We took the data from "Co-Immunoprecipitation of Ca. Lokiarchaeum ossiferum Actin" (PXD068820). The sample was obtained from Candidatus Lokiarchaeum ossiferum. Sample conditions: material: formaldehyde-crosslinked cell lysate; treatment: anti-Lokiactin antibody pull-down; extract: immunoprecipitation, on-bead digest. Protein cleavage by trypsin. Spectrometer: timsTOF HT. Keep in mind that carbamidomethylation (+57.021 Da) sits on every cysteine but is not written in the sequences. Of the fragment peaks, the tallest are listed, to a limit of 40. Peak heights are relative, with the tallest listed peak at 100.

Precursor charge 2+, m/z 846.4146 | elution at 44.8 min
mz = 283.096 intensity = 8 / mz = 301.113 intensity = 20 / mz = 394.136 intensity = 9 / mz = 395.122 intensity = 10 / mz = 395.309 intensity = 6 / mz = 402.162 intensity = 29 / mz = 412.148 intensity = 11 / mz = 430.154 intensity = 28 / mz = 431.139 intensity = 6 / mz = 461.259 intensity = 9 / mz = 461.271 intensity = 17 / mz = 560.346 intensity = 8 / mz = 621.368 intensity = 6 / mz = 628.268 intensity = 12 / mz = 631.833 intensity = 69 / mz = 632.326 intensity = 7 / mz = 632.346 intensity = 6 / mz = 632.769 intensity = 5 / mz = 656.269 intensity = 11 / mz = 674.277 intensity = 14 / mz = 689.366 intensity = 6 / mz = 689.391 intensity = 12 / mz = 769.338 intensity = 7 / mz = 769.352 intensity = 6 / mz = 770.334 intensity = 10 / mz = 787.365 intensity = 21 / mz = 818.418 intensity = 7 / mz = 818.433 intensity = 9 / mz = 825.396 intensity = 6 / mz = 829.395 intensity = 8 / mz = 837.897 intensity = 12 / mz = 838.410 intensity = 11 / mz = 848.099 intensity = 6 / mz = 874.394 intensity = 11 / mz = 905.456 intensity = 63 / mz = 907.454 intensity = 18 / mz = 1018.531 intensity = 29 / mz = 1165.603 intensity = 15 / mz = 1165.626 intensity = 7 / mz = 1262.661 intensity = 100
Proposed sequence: EGNEPFLSEEVSNIK
P(correct): 0.99
Mods: none
Formula: C73H114N18O28
Error: +5.7 ppm
Backbone bonds with an ion: 9 of 14
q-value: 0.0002
Source protein: VWA domain-containing protein (NEF87_000413, A0ABY6HKT9)
Species: Candidatus Lokiarchaeum
Order not shown by the fragments: E1-N3, S12-K15
What each peak is:
1262.661,y11
631.833,y11 2+
905.456,y8
402.162,a4
1018.531,y9
430.154,b4
787.365,b7
301.113,b3
461.271,y4
1165.603,y10
674.277,b6
689.391,y6
837.897,p-NH3 2+
656.269,b6-H2O
412.148,b4-H2O
874.394,b8
770.334,b7-NH3
560.346,y5
818.418,y7
769.352,b7-H2O